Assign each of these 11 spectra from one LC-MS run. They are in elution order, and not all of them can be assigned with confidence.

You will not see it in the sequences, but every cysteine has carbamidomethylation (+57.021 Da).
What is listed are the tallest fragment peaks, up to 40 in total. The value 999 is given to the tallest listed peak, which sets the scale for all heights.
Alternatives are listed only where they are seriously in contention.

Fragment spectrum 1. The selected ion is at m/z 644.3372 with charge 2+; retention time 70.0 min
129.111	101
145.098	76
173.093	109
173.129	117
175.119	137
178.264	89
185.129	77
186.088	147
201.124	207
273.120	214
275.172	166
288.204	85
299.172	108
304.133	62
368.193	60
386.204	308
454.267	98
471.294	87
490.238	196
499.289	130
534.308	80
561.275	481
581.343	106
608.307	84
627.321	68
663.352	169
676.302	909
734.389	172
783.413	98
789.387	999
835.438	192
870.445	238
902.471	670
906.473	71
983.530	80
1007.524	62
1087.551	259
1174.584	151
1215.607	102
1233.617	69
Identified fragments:
* 145.10 = a2
* 173.09 = b2
* 175.12 = y1
* 288.20 = y2
* 304.13 = b3
* 386.20 = y3-NH3
* 561.28 = b6
* 627.32 = y5
* 783.41 = y7
* 870.45 = y8
* 983.53 = y9
Candidate: TAMLSGVSHDLR at M+1 [0.90]

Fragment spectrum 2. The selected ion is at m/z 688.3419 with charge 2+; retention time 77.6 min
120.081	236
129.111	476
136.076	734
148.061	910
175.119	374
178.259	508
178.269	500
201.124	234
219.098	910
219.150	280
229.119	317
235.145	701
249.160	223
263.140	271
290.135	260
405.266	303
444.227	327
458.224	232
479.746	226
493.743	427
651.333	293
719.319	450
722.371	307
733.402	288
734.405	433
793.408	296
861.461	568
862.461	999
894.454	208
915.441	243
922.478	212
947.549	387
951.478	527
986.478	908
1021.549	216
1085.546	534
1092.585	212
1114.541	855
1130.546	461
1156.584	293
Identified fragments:
* 136.08 = Imm-Y
* 148.06 = y1
* 219.10 = y2
* 249.16 = a2
* 290.14 = y3
* 458.22 = b8^2
* 493.74 = b9^2
* 719.32 = b6
* 915.44 = b8
* 922.48 = b9-CH4SO
* 986.48 = b9
* 1021.55 = b10-CH4SO
* 1085.55 = b10
* 1092.59 = b11-CH4SO
* 1156.58 = b11
Candidate: YLTGHM[Oxidation]PVAVAAE at M+1 [0.99]

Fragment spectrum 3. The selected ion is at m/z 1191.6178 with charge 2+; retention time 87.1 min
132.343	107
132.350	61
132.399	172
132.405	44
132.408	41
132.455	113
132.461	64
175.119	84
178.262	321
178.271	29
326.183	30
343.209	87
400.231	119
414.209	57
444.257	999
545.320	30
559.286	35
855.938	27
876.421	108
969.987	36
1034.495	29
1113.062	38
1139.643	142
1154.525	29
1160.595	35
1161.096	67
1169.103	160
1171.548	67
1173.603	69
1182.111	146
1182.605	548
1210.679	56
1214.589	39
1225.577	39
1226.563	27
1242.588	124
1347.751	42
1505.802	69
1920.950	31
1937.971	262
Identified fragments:
* 175.12 = y1
* 326.18 = y3-NH3
* 343.21 = y3
* 414.21 = b3
* 444.26 = y4
* 559.29 = y5
* 876.42 = b7
* 1034.50 = b9
* 1113.06 = y21^2
* 1139.64 = y11
* 1154.53 = b10-NH3
* 1171.55 = b10
* 1182.11 = prec-H2O^2
* 1182.61 = prec-NH3^2
* 1210.68 = y12
* 1214.59 = a11
* 1242.59 = b11
* 1347.75 = y13
* 1505.80 = y15
* 1920.95 = b18-NH3
* 1937.97 = b18
Candidate: RQEVAYESAHAPGTIVIDTPAR at M+1 [0.90]

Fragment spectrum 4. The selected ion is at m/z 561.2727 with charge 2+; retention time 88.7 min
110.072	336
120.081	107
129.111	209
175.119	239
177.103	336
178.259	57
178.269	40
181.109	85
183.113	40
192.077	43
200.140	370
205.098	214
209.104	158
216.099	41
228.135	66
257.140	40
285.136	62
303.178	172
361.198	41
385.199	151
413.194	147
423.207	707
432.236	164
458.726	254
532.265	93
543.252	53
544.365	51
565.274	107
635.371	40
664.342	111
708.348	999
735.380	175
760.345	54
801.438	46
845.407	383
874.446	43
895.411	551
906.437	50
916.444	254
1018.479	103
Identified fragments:
* 110.07 = Imm-H
* 120.08 = Imm-F
* 175.12 = y1
* 177.10 = a2
* 181.11 = internal AH-CO
* 205.10 = b2
* 209.10 = internal AH
* 257.14 = internal HF-CO
* 285.14 = internal HF
* 361.20 = y2
* 385.20 = a4
* 413.19 = b4
* 423.21 = y6^2
* 432.24 = y3
* 458.73 = y7^2
* 532.27 = y8^2
* 708.35 = y5
* 760.35 = b7
* 845.41 = y6
* 916.44 = y7
Candidate: GFAHFEAWR at M+1 [0.99]

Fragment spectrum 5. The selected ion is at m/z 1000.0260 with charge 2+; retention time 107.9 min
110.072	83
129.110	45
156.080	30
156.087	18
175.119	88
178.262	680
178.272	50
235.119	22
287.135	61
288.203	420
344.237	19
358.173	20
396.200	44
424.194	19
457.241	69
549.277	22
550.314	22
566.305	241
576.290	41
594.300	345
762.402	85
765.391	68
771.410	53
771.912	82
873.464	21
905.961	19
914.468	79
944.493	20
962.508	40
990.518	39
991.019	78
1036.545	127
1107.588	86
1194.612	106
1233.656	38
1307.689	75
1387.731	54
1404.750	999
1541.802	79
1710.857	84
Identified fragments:
* 110.07 = Imm-H
* 175.12 = y1
* 235.12 = internal HP
* 287.14 = internal TGQ
* 288.20 = y2
* 424.19 = internal TGQH
* 457.24 = b5
* 566.31 = a6
* 576.29 = b6-H2O
* 594.30 = b6
* 762.40 = y14-H2O^2
* 765.39 = y6
* 771.41 = y14^2
* 771.91 = y14^2 iso1
* 873.46 = b9-H2O
* 905.96 = y17-NH3^2
* 914.47 = y17^2
* 944.49 = b10-H2O
* 962.51 = b10
* 990.52 = prec-H2O^2
* 991.02 = prec-NH3^2
* 1036.55 = y9
* 1107.59 = y10
* 1194.61 = y11
* 1233.66 = b13
* 1307.69 = y12
* 1387.73 = y13-NH3
* 1404.75 = y13
* 1541.80 = y14
* 1710.86 = b17
Candidate: AVTGQHPLSAGTITFNDIR at M+1 [0.99]

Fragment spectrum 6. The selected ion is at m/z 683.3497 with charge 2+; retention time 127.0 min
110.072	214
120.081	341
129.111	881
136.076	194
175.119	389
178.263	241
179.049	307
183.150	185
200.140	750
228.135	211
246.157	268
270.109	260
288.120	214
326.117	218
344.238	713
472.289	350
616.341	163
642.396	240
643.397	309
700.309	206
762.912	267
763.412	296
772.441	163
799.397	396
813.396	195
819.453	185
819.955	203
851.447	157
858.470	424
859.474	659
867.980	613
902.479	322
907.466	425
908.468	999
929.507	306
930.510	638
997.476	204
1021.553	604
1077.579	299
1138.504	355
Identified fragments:
* 120.08 = Imm-F
* 175.12 = y1
* 270.11 = b3-H2O
* 288.12 = b3
* 472.29 = y4
* 642.40 = y6
* 643.40 = y6 iso1
* 858.47 = y8
* 859.47 = y8 iso1
* 929.51 = y9
* 930.51 = y9 iso1
Candidate: DATFASEGLPSIR at M+2 [0.99]

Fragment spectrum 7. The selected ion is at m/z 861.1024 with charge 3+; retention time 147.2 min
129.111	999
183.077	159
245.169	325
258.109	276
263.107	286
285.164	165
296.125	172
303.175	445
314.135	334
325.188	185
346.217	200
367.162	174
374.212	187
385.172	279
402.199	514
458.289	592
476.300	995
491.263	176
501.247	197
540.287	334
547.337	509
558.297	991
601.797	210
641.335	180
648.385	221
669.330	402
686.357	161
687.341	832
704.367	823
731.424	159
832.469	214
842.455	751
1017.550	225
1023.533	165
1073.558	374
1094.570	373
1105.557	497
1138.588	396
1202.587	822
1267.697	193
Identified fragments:
* 183.08 = b2-H2O
* 258.11 = b3
* 1017.55 = y8
* 1073.56 = y20-CH4SO^2
* 1105.56 = y20^2
Candidate: EAGIPGIDLAGVHDAM[Oxidation]PYLVQQNR at M+1 [0.55]; or something unlisted [0.45]

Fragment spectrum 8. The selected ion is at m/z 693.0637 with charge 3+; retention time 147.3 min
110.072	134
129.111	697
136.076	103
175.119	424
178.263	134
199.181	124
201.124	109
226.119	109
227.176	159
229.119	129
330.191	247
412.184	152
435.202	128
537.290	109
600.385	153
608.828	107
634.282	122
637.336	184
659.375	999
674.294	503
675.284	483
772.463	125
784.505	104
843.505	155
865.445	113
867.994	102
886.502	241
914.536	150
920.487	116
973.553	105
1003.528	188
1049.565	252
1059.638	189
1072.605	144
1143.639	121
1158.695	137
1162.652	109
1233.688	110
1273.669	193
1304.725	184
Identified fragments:
* 110.07 = Imm-H
* 175.12 = y1
* 199.18 = internal LI-CO
* 201.12 = a2
* 227.18 = internal LI
* 229.12 = b2
* 330.19 = y5^2
* 659.38 = y5
* 772.46 = y6
* 843.51 = y7
* 865.45 = b8
* 867.99 = y16^2
* 914.54 = y8
* 1049.57 = b10
* 1162.65 = b11
* 1233.69 = b12
* 1304.73 = b13
Candidate: LDISDAHLIALAALPLHHR at M+1 [0.99]

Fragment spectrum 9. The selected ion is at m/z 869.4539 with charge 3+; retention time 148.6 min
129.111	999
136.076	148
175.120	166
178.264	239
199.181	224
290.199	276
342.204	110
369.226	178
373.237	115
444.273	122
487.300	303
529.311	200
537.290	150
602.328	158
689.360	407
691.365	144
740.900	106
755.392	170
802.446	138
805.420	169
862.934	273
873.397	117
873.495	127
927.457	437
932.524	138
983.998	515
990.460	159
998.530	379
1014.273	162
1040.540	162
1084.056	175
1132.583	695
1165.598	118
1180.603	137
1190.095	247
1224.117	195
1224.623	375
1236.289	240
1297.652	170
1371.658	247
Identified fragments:
* 175.12 = y1
* 199.18 = a2
* 342.20 = b3
* 691.37 = y13^2
* 740.90 = y14^2
* 755.39 = y21^3
* 805.42 = y15^2
* 862.93 = y16^2
* 927.46 = y17^2
* 984.00 = y18^2
* 1040.54 = y19^2
* 1084.06 = y20^2
* 1132.58 = y21^2
* 1190.10 = y22^2
Candidate: LLDPSLLEDEVVEAPAQRPAETGR at M+1 [0.90]

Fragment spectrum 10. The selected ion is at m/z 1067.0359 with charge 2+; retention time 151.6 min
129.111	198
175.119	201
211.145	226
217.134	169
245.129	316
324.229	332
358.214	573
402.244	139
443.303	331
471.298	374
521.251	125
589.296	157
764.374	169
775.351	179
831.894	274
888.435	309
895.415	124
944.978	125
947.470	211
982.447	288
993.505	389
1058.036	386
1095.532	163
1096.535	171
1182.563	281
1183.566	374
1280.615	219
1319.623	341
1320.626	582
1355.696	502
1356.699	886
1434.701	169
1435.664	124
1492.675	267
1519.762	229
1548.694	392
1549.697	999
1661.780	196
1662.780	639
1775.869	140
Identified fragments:
* 175.12 = y1
* 217.13 = a2
* 245.13 = b2
* 324.23 = internal PLI
* 358.21 = b3
* 443.30 = a4
* 471.30 = b4
* 521.25 = y5
* 764.37 = y8
* 895.42 = y9
* 982.45 = y10
* 1095.53 = y11
* 1096.54 = y11 iso1
* 1182.56 = y12
* 1183.57 = y12 iso1
* 1319.62 = y13
* 1320.63 = y13 iso1
* 1548.69 = y16
* 1549.70 = y16 iso1
* 1661.78 = y17
* 1662.78 = y17 iso1
Candidate: FPLILGGDHSLSMGSVSGMAR at M+1 [0.99]

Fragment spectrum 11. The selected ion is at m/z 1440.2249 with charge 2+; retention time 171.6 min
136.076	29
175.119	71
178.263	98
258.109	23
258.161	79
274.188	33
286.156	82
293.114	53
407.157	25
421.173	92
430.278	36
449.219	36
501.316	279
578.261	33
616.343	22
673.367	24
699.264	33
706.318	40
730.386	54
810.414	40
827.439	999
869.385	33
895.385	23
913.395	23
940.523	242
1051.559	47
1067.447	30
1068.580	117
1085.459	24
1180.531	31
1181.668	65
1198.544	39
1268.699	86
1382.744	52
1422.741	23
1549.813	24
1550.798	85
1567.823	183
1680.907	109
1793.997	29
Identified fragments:
* 136.08 = Imm-Y
* 175.12 = y1
* 258.11 = internal EQ
* 258.16 = a2
* 274.19 = y2
* 286.16 = b2
* 293.11 = internal YE
* 407.16 = internal QYD
* 421.17 = internal YEQ
* 430.28 = y4
* 449.22 = b3
* 501.32 = y5
* 578.26 = b4
* 616.34 = y6
* 673.37 = y7
* 706.32 = b5
* 730.39 = y8
* 810.41 = y9-NH3
* 827.44 = y9
* 869.39 = b6
* 940.52 = y10
* 1051.56 = y11-NH3
* 1067.45 = b8-H2O
* 1068.58 = y11
* 1085.46 = b8
* 1180.53 = b9-H2O
* 1181.67 = y12
* 1198.54 = b9
* 1268.70 = y13
* 1382.74 = y14
* 1422.74 = y15-NH3
* 1549.81 = y16-H2O
* 1550.80 = y16-NH3
* 1567.82 = y16
* 1680.91 = y17
* 1794.00 = y18
Candidate: WVYEQYDTLIQGNSLQLPGGDAGVVR at M+1 [0.99]

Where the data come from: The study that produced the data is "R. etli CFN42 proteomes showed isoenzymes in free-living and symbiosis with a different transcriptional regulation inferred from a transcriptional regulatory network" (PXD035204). Sample: Rhizobium etli CFN 42. Conditions of this sample: strain: CFN42; material: free-living cells; setting: free-living culture; time: 6 h growth; medium: minimal medium with ammonium chloride and succinate. The proteins underwent trypsin digestion. Tandem mass spectra were obtained on LTQ by means of HCD fragmentation.